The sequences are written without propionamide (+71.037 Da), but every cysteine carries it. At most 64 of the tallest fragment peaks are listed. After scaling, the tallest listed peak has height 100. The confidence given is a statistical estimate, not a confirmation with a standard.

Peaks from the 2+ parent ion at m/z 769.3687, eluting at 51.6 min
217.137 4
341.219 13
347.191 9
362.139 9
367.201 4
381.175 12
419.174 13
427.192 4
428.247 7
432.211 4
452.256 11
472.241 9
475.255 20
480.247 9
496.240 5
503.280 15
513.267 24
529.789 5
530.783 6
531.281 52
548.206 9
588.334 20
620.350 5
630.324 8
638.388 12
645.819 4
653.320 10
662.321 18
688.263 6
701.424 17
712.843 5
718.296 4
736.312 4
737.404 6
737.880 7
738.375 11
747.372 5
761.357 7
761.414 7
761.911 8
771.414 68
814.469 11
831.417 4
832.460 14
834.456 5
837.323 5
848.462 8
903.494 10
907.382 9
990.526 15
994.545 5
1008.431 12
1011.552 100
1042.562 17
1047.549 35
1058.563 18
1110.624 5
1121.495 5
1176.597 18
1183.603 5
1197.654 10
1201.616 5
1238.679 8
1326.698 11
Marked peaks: y(3)+ 347.191, b(3)+ 362.139, y(8)++ 452.256, y(4)+ 475.255, b(5)+ 548.206, y(5)+ 588.334, y(12)-CH4SO++ 630.324, y(12)-H2O++ 653.320, y(12)++ 662.321, b(7)-H2O+ 688.263, y(6)+ 701.424, y(7)+ 832.460, b(8)+ 837.323, y(8)+ 903.494, y(9)+ 990.526, y(10)+ 1047.549, y(11)+ 1176.597
Match: DVM(ox)EGSAMLIQEAK
Confidence in the match: 0.99
Other candidates: none close
Modified residues: oxidation on M3
Molecular formula: C63H108N16O24S2
Error: +4.2 ppm
Species: Homo sapiens
Precursor neutral mass: 1536.723 Da

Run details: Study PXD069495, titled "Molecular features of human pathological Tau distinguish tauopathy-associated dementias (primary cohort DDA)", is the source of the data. Species: Homo sapiens. Recorded for this sample: material: cerebral cortex; clinical group: Alzheimer disease; extract: sarkosyl-insoluble fraction. Proteins were cut into peptides with trypsin. The spectra were recorded on timsTOF Pro.